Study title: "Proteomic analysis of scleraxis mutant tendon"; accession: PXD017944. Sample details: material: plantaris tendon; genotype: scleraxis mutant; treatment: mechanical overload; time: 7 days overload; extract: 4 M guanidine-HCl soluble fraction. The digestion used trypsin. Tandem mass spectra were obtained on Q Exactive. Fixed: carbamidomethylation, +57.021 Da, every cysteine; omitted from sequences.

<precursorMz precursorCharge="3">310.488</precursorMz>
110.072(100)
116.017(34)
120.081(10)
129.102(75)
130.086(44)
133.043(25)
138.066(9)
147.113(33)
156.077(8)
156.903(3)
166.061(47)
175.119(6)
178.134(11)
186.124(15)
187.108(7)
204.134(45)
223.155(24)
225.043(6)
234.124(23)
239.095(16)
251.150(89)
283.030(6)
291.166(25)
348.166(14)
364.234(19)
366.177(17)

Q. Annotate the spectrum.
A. imm. H at 110.07 | y_1-H2O+ at 129.10 | y_1-NH3+ at 130.09 | imm. C(cam) at 133.04 | y_1+ at 147.11 | y_2-H2O+ at 186.12 | y_2-NH3+ at 187.11 | y_2+ at 204.13 | a_2+ at 223.16 | b_2+ at 251.15 | y_3+ at 291.17 | b_3+ at 364.23 | int HLD at 366.18

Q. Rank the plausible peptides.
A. IHLDCSGK
P(correct): 98%
Other possibilities: none close

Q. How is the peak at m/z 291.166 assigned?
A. The signal at m/z 291.166 corresponds to y_3+, namely the last 3 residues (SGK), charge 1+.

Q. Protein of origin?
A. Myosin-binding protein C, fast-type (Mybpc2, Q5XKE0), residues 536 to 543.

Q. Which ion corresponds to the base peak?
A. Identity of m/z 110.072: imm. H - the immonium ion of histidine.